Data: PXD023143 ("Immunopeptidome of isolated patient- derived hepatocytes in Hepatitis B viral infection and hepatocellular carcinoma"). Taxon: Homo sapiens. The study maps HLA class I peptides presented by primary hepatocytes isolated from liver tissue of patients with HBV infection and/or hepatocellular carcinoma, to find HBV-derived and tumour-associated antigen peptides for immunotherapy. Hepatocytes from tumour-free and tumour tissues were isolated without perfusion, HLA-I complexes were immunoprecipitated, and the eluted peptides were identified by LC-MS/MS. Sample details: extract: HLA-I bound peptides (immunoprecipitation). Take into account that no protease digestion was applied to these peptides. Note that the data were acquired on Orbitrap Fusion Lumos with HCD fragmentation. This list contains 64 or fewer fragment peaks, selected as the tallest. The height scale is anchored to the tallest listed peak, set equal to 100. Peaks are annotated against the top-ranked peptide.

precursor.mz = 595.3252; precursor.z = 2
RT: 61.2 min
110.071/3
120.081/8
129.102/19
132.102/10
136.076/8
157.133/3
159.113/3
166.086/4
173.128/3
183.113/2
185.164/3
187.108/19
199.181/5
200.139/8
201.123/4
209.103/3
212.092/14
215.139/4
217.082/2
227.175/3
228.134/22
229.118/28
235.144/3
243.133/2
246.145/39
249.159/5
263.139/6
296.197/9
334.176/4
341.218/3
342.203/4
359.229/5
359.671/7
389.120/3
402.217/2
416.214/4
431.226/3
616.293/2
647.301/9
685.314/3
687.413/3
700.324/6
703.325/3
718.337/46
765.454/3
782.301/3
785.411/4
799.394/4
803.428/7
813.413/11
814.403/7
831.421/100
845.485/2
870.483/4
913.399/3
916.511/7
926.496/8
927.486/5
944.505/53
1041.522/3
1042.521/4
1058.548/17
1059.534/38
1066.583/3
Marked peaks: 132.102 is y1, 246.145 is y2, 359.229 is y3, 431.226 is b4, 647.301 is b6, 718.337 is b7, 359.671 is b7++, 831.421 is b8, 416.214 is b8++, 944.505 is b9, 1058.548 is b10, 228.134 is y2-H2O, 229.118 is y2-NH3, 341.218 is y3-H2O, 342.203 is y3-NH3, 700.324 is b7-H2O, 813.413 is b8-H2O, 926.496 is b9-H2O, 927.486 is b9-NH3, 1041.522 is b10-NH3, 803.428 is a8, 916.511 is a9, 199.181 is LL-CO internal, 217.082 is SE internal, 227.175 is LL internal, 1042.521 is b10-NH3 isotope
Assignment: KSSQSEALLNI
Assignment confidence: 0.99
Precursor mass error: +0.7 ppm
Matched intensity: 65%
Protein match: Short/branched chain specific acyl-CoA dehydrogenase, mitochondrial (ACADSB, P45954)
Taxon: Homo sapiens
Observed mass: 1188.636 Da
Order not shown by the fragments: K1-Q4, S5-E6